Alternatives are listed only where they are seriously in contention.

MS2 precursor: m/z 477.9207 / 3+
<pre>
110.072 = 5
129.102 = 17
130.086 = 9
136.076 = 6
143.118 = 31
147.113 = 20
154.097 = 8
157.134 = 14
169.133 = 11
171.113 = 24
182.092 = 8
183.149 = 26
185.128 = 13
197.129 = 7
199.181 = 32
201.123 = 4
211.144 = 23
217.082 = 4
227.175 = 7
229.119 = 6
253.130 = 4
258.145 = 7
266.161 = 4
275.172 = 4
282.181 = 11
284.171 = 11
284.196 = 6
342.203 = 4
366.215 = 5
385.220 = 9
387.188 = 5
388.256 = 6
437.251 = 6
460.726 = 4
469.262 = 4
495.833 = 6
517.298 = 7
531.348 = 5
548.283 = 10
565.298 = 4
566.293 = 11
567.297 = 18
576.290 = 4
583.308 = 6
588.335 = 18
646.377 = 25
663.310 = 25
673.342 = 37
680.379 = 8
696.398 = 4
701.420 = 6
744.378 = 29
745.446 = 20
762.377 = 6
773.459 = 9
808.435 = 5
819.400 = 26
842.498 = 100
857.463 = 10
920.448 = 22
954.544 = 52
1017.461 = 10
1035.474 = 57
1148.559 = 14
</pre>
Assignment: VALIDTGVDYTHK (prob. 99%)
Theoretical neutral mass: 1430.7405 Da | Protein: Subtilase family protein (Modular protein) (NCAV_1557, A0A2K5ASV5) | Position in protein: 159-171 | Organism: Candidatus Nitrosocaldus | Observed mass: 1430.740 Da | Residues the ladder does not order: V1-A2
Labelled peaks: immonium H (110.072), y1-H2O (129.102), y1-NH3 (130.086), immonium Y (136.076), a2 (143.118), y1 (147.113), b2 (171.113), TGV internal (258.145), y2-H2O (266.161), y2 (284.171), b3 (284.196), LID internal (342.203), y3 (385.220), IDTG internal (387.188), y8 2+ (460.726), y4 (548.283), y5 (663.310), y6 (762.377), y7 (819.400), y8 (920.448), y9-H2O (1017.461), y9 (1035.474), y10 (1148.559)

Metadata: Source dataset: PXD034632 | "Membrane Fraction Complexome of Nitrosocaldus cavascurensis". The sample analysed here came from Candidatus Nitrosocaldus cavascurensis. Protease used: trypsin. These spectra were measured on Q Exactive HF. These are deconvoluted peaks, so an ion of higher charge, the precursor included, can appear at its 1+ m/z.